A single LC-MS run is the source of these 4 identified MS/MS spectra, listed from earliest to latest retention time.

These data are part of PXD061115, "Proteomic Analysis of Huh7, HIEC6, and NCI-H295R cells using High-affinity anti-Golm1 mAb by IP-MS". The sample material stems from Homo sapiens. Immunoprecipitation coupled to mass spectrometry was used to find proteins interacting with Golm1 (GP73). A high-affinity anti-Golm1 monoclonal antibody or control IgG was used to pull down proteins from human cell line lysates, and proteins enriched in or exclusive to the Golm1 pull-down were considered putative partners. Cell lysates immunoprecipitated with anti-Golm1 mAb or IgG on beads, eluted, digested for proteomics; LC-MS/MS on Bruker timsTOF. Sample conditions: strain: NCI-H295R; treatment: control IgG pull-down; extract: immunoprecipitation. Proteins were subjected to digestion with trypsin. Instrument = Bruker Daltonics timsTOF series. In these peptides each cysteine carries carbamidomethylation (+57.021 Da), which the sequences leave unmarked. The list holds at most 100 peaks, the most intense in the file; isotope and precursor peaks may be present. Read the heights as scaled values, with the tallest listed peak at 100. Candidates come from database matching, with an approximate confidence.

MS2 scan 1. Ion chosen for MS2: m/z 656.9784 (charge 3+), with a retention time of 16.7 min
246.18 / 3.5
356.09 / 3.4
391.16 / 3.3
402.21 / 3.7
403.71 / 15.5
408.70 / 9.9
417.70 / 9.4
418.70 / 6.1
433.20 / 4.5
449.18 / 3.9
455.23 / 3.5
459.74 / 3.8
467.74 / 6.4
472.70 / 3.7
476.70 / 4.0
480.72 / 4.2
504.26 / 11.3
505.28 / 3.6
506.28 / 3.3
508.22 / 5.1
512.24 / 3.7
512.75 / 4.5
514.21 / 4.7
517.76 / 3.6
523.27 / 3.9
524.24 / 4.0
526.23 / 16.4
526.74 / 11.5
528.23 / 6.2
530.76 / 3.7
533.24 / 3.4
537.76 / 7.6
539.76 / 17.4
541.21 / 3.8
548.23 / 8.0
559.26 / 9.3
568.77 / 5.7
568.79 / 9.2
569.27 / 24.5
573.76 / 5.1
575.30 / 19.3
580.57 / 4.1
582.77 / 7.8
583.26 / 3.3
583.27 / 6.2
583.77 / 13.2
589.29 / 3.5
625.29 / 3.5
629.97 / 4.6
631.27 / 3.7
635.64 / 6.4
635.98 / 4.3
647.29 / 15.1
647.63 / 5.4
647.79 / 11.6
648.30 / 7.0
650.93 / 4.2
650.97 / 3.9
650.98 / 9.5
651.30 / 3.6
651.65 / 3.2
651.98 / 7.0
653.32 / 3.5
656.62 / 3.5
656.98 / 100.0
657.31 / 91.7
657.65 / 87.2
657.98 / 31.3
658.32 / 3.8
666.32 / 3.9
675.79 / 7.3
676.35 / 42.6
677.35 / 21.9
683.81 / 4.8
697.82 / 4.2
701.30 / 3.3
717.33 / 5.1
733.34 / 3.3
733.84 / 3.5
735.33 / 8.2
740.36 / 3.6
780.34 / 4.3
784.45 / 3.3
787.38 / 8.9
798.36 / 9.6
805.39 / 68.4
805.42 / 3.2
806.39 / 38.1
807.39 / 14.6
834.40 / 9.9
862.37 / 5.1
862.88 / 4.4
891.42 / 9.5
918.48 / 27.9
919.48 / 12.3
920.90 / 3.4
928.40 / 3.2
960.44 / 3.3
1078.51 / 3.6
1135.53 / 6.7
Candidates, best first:
1. KKM(+15.99)EDSVGCLETAEEVK (0.99)
Chemical formula: C80H137N21O32S2 | Explained intensity: 71% | Bond coverage: 10 of 16
Ion assignments: precursor^3 (656.98), precursor^3+i (657.31), precursor^3+2i (657.65), y7 (805.39), y6 (676.35), y7+i (806.39), precursor^3+3i (657.98), y8 (918.48), y6+i (677.35), y5 (575.30), y9^2 (539.76), b9^2 (526.23), b11^2 (647.29), y7+2i (807.39), y8+i (919.48), b11^2+i (647.79), y4 (504.26), b7-H2O^2 (408.70), b7 (834.40), precursor-H2O^3 (650.98), b8 (891.42), b7^2 (417.70), y10-H2O^2 (559.26), y7-H2O (787.38), b6 (735.33), b10^2 (582.77), y10 (1135.53), precursor-CH4SO^3 (635.64), b6-H2O (717.33), b10-H2O^2 (573.76), b15^2 (862.37), b15^2+i (862.88), b12^2 (697.82), y8^2 (459.74), y9-H2O^2 (530.76), b5-NH3 (631.27), y9 (1078.51), y2 (246.18), b13^2+i (733.84), y16^2 (920.90), b13^2 (733.34)

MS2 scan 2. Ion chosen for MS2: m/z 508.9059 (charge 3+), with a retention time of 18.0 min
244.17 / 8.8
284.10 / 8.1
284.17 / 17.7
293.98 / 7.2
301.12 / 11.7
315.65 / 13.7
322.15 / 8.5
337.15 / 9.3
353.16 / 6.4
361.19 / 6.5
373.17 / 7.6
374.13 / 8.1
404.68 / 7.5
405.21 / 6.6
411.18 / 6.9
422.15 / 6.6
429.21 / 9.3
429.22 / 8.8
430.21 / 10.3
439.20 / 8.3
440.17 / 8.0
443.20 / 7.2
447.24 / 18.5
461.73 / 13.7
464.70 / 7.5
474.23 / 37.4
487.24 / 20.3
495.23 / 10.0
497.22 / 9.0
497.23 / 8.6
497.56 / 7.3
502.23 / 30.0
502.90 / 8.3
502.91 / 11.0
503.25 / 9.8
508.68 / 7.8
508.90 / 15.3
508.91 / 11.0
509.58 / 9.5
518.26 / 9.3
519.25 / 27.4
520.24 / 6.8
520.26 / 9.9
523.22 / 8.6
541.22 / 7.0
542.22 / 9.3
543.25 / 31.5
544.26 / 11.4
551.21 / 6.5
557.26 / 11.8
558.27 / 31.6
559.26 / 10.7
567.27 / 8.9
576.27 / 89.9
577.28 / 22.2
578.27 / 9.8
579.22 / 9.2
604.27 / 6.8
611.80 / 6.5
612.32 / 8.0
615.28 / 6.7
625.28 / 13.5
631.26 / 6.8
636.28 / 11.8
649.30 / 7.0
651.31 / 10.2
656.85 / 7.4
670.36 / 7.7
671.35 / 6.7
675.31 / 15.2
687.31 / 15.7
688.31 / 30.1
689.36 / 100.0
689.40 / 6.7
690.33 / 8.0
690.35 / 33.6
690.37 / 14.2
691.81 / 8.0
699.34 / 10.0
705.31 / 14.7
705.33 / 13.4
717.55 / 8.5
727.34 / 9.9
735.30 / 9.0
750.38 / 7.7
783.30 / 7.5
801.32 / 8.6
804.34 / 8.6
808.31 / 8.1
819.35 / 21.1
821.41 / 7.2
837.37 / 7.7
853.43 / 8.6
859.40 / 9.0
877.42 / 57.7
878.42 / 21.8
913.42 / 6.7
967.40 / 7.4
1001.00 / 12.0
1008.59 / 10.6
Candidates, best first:
1. EKDFQGMLEYHK (0.99)
Chemical formula: C68H101N17O21S | Explained intensity: 47% | Bond coverage: 8 of 11
Ion assignments: y5 (689.36), y4 (576.27), y7 (877.42), y4-H2O (558.27), internal LEYH (543.25), b6-NH3 (688.31), b4-H2O (502.23), y4+i (577.28), y7+i (878.42), b7-NH3 (819.35), y3 (447.24), y2 (284.17), b6-H2O (687.31), b5-H2O^2 (315.65), y10-H2O^2 (625.28), b6 (705.33), internal LEYH+i (544.26), y4-NH3 (559.26), y3-NH3 (430.21), y4+2i (578.27), y7-H2O (859.40), y3-H2O (429.22), precursor-H2O^3 (502.90), b3 (373.17), b4 (520.24), b5-NH3 (631.26), y5-H2O (671.35), b6^2 (353.16)

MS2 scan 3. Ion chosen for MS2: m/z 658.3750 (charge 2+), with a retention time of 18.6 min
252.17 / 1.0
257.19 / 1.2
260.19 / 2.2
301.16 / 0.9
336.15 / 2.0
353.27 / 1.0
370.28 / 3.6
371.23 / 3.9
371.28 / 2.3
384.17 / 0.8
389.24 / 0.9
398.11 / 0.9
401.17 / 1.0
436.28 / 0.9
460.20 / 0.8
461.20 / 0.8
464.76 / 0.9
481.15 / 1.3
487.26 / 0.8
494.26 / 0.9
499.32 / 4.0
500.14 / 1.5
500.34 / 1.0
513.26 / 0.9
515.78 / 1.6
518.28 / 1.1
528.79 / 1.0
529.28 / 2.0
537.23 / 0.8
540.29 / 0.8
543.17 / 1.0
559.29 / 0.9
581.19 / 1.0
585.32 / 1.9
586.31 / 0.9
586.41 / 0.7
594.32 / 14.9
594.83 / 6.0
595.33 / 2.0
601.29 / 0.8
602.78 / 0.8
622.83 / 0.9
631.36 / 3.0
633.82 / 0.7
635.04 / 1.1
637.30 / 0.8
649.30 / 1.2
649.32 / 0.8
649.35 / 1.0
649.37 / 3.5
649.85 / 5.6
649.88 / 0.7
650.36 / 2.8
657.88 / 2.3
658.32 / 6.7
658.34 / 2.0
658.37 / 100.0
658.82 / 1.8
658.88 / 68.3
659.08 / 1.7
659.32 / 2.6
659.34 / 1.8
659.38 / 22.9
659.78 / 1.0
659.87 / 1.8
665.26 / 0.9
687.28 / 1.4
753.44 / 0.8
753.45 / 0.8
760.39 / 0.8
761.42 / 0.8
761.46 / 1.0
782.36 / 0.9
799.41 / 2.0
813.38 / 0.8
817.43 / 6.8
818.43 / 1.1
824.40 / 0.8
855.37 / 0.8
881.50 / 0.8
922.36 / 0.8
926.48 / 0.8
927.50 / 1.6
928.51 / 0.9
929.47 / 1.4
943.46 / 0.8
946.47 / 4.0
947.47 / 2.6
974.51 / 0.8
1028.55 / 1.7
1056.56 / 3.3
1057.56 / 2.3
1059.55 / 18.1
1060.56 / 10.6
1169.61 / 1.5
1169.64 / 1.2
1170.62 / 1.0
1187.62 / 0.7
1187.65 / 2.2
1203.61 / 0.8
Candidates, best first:
1. KKLEGELEELK (0.99)
Chemical formula: C58H102N14O20 | Explained intensity: 73% | Bond coverage: 10 of 10
Ion assignments: precursor^2 (658.37), precursor^2+i (658.88), y9 (1059.55), y10^2 (594.32), y9+i (1060.56), y7 (817.43), y10^2+i (594.83), precursor-NH3^2 (649.85), y8 (946.47), b4 (499.32), y3-H2O (371.23), b3 (370.28), precursor-H2O^2 (649.37), b9 (1056.56), y5 (631.36), y8+i (947.47), b9+i (1057.56), y10 (1187.65), y2 (260.19), y7-H2O (799.41), y10^2+2i (595.33), b10^2 (585.32), a9 (1028.55), b8 (927.50), b10 (1169.64), b2 (257.19), y7+i (818.43), y4 (518.28), b9^2 (528.79), y3 (389.24), b8+i (928.51), y6 (760.39)

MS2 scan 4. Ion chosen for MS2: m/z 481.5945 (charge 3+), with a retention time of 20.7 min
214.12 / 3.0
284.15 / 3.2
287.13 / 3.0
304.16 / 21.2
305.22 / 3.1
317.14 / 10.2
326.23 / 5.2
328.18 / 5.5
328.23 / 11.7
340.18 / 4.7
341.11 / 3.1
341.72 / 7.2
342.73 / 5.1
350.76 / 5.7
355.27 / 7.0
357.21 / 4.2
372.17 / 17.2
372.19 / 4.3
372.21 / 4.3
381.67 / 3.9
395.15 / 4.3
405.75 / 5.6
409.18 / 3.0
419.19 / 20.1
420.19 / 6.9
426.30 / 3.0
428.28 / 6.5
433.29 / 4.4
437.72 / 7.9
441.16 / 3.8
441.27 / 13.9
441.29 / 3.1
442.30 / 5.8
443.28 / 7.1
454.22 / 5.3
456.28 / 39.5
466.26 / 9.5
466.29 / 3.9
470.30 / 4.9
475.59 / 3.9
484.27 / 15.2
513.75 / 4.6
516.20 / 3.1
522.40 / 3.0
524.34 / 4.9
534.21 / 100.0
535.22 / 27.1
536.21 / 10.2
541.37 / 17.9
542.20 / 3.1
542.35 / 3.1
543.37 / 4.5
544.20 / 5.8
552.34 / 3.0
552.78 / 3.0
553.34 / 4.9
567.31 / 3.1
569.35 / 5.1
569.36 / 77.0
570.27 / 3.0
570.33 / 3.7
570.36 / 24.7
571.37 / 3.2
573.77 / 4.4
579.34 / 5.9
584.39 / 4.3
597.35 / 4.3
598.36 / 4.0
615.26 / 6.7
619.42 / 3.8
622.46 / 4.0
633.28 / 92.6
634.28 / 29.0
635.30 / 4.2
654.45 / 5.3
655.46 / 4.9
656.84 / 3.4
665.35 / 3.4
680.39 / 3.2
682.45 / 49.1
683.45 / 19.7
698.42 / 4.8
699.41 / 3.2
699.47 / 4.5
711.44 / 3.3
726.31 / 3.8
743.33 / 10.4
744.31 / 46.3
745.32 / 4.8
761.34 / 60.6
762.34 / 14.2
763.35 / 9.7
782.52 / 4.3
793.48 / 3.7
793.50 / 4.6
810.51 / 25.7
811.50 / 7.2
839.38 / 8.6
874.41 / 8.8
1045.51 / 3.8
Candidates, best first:
1. LKDVLLQVDDER (0.99)
Chemical formula: C62H107N17O22 | Explained intensity: 74% | Bond coverage: 9 of 11
Ion assignments: y4 (534.21), y5 (633.28), b5 (569.36), y6 (761.34), b6 (682.45), y6-NH3 (744.31), b4 (456.28), y5+i (634.28), y4+i (535.22), b7 (810.51), b5+i (570.36), y2 (304.16), y3 (419.19), b6+i (683.45), a5 (541.37), y6-H2O^2 (372.17), y6+i (762.34), internal DVLL (441.27), y6-H2O (743.33), y5^2 (317.14), y4+2i (536.21), y7 (874.41), y7^2 (437.72), b6^2 (341.72), y3+i (420.19), y5-H2O (615.26), a4 (428.28), b7^2 (405.75), internal DVL (328.18), a6 (654.45), y6-NH3+i (745.32), b3-NH3 (340.18), b3 (357.21), precursor-H2O^3 (475.59), b7-NH3 (793.48), y11^2 (665.35), y11-NH3^2 (656.84), b5+2i (571.37), y4-H2O (516.20), y2-NH3 (287.13), b5-NH3 (552.34)